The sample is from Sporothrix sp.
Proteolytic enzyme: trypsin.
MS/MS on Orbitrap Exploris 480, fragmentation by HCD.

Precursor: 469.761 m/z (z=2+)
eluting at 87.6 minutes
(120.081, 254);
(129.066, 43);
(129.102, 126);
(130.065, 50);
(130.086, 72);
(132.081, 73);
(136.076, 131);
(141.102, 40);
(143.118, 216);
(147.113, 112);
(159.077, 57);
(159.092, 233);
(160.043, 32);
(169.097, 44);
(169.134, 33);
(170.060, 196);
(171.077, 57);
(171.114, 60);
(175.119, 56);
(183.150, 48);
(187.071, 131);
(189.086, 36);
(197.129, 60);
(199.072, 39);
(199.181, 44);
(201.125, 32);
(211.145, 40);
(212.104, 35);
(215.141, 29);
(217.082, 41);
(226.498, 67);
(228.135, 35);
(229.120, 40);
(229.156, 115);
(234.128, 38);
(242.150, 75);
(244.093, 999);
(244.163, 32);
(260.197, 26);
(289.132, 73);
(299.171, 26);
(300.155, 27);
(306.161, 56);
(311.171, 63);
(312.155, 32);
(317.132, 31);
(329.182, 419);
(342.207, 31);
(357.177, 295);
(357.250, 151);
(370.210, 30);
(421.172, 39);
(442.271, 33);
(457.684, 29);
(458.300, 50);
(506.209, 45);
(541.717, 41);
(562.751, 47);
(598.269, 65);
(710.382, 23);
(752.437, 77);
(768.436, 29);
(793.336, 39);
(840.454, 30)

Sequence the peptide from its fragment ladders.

A precursor at m/z 469.761 with charge 2+ means a neutral mass of 937.507 Da.

y ladder (C-terminus first), start = water + proton (19.018):
y1 147.113: +128.095 = K
y2 260.197: +113.084 = L/I
y3 357.250: +97.053 = P
y4 458.300: +101.050 = T
y6 752.437: +294.137 = possibly F + F
Last y -> MH+ (whole peptide): 186.08 = W

Together the steps give W<gap 294.137>TPLK, with each open stretch written as its mass. L is written for L/I.

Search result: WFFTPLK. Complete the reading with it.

Gap 294.137 -> FF (294.137)
Peptide mass: 937.506 Da (calculated).

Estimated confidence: 95%
Fragment annotation: y1 147.113 | y2 260.197 | y3 357.250 | y4 458.300 | y6 752.437 | y1-H2O 129.102 | y1-NH3 130.086 | a2 306.161 | immonium F 120.081 | immonium W 159.092